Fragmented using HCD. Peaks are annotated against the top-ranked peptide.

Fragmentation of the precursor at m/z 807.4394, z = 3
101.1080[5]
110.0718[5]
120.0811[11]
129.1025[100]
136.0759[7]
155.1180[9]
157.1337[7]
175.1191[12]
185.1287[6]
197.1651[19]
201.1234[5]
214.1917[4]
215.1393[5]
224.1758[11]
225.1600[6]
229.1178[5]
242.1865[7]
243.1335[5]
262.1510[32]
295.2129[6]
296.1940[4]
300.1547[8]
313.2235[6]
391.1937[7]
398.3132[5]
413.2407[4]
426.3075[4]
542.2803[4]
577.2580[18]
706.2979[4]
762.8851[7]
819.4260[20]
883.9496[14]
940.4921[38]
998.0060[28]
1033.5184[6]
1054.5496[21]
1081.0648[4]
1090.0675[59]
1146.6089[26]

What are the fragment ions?
175.1191 is y1+ +R; 262.1510 is y2+ +S; 391.1937 is y3+ +E; 577.2580 is y5+ +GE; 706.2979 is y6+ +E; 1033.5184 is y9+ +TLL; 762.8851 is y13++; 819.4260 is y14++ +I; 883.9496 is y15++ +E; 940.4921 is y16++ +L; 998.0060 is y17++ +D; 1054.5496 is y18++ +L; 1090.0675 is y19++ +A; 1146.6089 is y20++ +L; 242.1865 is b2+ +KL; 313.2235 is b3+ +A; 426.3075 is b4+ +L; 1081.0648 is y19-H2O++; 224.1758 is b2-H2O+; 225.1600 is b2-NH3+; 295.2129 is b3-H2O+; 296.1940 is b3-NH3+; 101.1080 is a1+; 214.1917 is a2+; 398.3132 is a4+; 157.1337 is internal LA-CO; 185.1287 is internal LA; 201.1234 is internal LD-CO; 215.1393 is internal TL; 229.1178 is internal LD; 243.1335 is internal LE; 300.1547 is internal ALD; 413.2407 is internal LALD; 136.0759 is immonium Y

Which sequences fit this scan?
KLALDLEIATYRTLLEGEESR
P(correct): 99%
Other contenders: none